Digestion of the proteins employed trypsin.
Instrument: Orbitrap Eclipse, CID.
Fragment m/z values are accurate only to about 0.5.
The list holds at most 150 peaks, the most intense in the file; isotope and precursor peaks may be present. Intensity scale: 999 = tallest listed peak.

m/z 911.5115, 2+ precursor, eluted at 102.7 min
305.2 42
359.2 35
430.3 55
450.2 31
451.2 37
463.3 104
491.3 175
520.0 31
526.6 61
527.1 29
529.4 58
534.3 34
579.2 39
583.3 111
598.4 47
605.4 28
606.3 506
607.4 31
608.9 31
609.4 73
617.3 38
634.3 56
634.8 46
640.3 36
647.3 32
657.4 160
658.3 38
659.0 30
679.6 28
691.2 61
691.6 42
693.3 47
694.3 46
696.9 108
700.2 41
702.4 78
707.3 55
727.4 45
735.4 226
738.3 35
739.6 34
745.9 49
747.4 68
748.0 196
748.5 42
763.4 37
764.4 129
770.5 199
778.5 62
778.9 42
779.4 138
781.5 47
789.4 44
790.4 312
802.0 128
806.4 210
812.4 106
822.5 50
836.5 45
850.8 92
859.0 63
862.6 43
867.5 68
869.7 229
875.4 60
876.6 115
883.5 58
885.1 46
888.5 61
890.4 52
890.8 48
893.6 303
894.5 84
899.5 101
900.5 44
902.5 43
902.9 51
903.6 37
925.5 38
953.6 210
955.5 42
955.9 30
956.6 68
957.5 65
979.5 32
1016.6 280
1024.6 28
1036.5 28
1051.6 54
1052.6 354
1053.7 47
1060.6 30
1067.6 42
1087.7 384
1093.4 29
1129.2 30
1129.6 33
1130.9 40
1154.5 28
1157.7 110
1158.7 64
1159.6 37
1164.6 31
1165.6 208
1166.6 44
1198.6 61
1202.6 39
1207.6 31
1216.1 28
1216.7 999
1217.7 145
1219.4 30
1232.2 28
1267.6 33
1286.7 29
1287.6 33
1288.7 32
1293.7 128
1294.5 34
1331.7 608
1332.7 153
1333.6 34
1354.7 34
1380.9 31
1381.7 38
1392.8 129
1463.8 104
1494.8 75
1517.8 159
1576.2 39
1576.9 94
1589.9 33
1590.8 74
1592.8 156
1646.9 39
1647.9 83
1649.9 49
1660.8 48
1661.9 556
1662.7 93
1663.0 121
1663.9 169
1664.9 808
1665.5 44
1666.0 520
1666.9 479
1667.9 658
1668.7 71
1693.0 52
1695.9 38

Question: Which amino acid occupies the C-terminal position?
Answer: R = arginine.

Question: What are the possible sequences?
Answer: (tmtpro)-WDEAFVLQVALAR
Estimated confidence: 99%

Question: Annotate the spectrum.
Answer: 1216.7 y11, 1331.7 y12, 606.3 b2, 1087.7 y10, 1052.6 b6, 1016.6 y9, 869.7 y8, 735.4 b3, 806.4 b4, 953.6 b5, 1165.6 b7, 770.5 y7, 491.3 b1, 657.4 y6, 1332.7 y12 M+1, 1217.7 y11 M+1, 1392.8 b9, 1293.7 b8, 1463.8 b10, 463.3 a1, 1576.9 b11, 1647.9 b12, 778.5 a4, 529.4 y5, 430.3 y4, 707.3 a3, 1053.7 b6 M+1, 1166.6 b7 M+1, 925.5 a5, 658.3 y6 M+1, 359.2 y3, 1294.5 b8 M+1, 607.4 b2 M+1, 1024.6 a6

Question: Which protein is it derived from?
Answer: Probable DNA 3'-5' helicase RecG (KY5_5747, A0A291QH50), residues 228 to 240 (shared; other genes: 1).

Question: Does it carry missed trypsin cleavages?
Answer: There are none.